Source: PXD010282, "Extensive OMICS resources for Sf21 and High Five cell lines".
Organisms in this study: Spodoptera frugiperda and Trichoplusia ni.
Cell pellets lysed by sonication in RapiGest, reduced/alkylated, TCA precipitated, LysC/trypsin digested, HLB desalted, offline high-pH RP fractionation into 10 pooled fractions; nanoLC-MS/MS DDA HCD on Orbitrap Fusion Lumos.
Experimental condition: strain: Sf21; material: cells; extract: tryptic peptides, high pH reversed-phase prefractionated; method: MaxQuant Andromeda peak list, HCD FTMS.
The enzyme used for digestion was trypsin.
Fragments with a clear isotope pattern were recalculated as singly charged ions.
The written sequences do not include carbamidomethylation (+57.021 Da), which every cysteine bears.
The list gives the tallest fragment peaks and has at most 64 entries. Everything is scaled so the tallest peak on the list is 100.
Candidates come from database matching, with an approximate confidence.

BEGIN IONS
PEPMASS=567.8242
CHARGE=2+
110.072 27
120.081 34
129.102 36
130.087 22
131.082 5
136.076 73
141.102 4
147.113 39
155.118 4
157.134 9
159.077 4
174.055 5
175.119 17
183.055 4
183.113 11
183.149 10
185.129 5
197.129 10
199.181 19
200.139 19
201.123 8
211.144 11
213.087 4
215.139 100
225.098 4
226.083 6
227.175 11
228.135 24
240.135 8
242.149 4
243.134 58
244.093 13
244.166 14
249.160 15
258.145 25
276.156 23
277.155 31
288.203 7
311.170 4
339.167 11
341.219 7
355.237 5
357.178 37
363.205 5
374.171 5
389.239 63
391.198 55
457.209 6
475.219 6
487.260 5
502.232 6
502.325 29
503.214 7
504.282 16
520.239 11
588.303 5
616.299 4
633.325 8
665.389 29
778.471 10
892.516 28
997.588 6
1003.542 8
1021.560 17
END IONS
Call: IENLYILEK
Est. probability: 99%
Modifications: none
Formula: C53H87N11O16
Monoisotopic mass: 1133.6332 Da
Precursor error: +0.5 ppm
Explained intensity: 75%
Bonds covered: 8 of 8
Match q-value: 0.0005
Source protein: SFRICE_010935 (SFRICE_010935, A0A2H1V2S7)
Species: Spodoptera frugiperda
Neutral mass: 1133.634 Da
Peak labels:
y1-H2O: 129.102
y1-NH3: 130.087
imm Y: 136.076
y1: 147.113
internal-IL-CO: 199.181
internal-NL-CO: 200.139
a2: 215.139
internal-EN-H2O: 226.083
internal-IL: 227.175
internal-NL: 228.135
b2: 243.134
internal-EN: 244.093
internal-LY-CO: 249.160
y2-H2O: 258.145
y2: 276.156
internal-LY: 277.155
b3-H2O: 339.167
b3: 357.178
y3: 389.239
internal-NLY: 391.198
y4: 502.325
internal-NLYI: 504.282
internal-ENLY: 520.239
b5-NH3: 616.299
b5: 633.325
y5: 665.389
y6: 778.471
y7: 892.516
y8-H2O: 1003.542
y8: 1021.560